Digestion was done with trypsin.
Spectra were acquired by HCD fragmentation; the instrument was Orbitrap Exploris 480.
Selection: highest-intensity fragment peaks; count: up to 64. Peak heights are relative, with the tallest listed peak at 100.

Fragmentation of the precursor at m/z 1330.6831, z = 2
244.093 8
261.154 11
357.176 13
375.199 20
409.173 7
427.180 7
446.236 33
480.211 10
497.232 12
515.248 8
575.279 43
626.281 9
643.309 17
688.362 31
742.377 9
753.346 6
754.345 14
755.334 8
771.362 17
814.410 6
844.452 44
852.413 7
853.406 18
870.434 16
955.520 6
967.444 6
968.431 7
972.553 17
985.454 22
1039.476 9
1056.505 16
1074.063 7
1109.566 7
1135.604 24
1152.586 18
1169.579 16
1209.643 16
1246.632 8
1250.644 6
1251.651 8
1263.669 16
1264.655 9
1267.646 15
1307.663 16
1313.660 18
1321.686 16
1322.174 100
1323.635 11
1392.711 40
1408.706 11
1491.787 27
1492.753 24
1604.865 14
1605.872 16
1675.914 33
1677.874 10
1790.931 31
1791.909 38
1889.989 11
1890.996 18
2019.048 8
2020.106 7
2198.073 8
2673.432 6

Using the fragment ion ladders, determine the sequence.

Taking the precursor at m/z 1330.6831 with its charge of 2+, we get a neutral mass of 2659.352 Da.

Reading from the C-terminal end, the y series starts at water plus a proton (19.018):
y ion 261.154: +242.136 = possibly E + L/I, or K + N (order not shown)
y ion 375.199: +114.045 = N
y ion 446.236: +71.037 = A
y ion 575.279: +129.043 = E
y ion 688.362: +113.083 = L/I
y ion 844.452: +156.090 = possibly R, or G + V (order not shown)
y ion 972.553: +128.101 = K
y ion 1135.604: +163.051 = Y
y ion 1263.669: +128.065 = Q
y ion 1392.711: +129.042 = E
y ion 1491.787: +99.076 = V
y ion 1604.865: +113.078 = L/I
y ion 1675.914: +71.049 = A
y ion 1790.931: +115.017 = D
y ion 1889.989: +99.058 = V
Difference between MH+ and the last y ion: 770.37 = a gap that this step does not resolve

Take a proton (1.007) as the start and read the b series from the N-terminus:
b2 244.093: +243.086 = possibly D + Q, or E + N, or G + W (order not shown)
b3 357.176: +113.083 = L/I
b5 515.248: +158.072 = possibly A + S, or G + T (order not shown)
b6 643.309: +128.061 = Q
b7 771.362: +128.053 = Q
b8 870.434: +99.072 = V
b9 985.454: +115.020 = D
b10 1056.505: +71.051 = A
b11 1169.579: +113.074 = L/I

Sequence with mass gaps: (243.086 Da)L(158.072 Da)QQVDALVEQYK(156.090 Da)LEAN(242.136 Da). I and L are not distinguished.

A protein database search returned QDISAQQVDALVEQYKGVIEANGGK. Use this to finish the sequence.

The gap of 243.086 is QD, calculated 243.086.
The gap of 158.072 is SA, calculated 158.069.
The gap of 156.090 is GV, calculated 156.090.
The gap of 242.136 is GGK, calculated 242.138.
The peptide's calculated mass is 2659.345 Da.

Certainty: 99%
Ion assignments: 261.15: y3; 375.20: y4; 446.24: y5; 575.28: y6; 688.36: y7; 844.45: y9; 972.55: y10; 1135.60: y11; 1263.67: y12; 1392.71: y13; 1491.79: y14; 1604.87: y15; 1675.91: y16; 1790.93: y17; 1889.99: y18; 1152.59: y22(2+); 244.09: b2; 357.18: b3; 515.25: b5; 643.31: b6; 771.36: b7; 870.43: b8; 985.45: b9; 1056.51: b10; 1169.58: b11; 955.52: y10-NH3; 1246.63: y12-NH3; 427.18: b4-NH3; 497.23: b5-H2O; 626.28: b6-NH3; 753.35: b7-H2O; 754.35: b7-NH3; 852.41: b8-H2O; 853.41: b8-NH3; 967.44: b9-H2O; 968.43: b9-NH3; 1039.48: b10-NH3; 1250.64: b12-H2O; 2198.07: b20-NH3; 1321.69: p-H2O(2+); 1322.17: p-NH3(2+); 1251.65: b12-H2O 13C; 1605.87: y15 13C; 1891.00: y18 13C